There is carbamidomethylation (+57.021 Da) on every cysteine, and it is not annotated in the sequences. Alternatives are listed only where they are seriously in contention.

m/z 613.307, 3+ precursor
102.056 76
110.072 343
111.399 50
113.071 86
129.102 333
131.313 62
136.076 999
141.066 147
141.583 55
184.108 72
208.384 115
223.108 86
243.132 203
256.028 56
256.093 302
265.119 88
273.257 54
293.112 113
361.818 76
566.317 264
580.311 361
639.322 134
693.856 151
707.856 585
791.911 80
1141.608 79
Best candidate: (+26)-GGDPSKEPERVVHYEI
Confidence: doubtful, 35%
Other possibilities: n/a
Peak annotations:
102.056: Imm-E
110.072: Imm-H
113.071: a2
136.076: Imm-Y
141.066: b2
243.132: y2-H2O
256.093: b3
265.119: int YE-CO
293.112: int YE
639.322: b12++
707.856: b13++
791.911: y13++
1141.608: y9

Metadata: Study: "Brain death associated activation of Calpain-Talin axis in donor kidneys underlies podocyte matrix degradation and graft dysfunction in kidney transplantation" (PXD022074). Taxon: Homo sapiens. The sample: run type: fraction series; material: kidney cortex biopsy, pooled; fraction: gel slice 21. Proteolysis was carried out with trypsin. Measured on Q Exactive HF.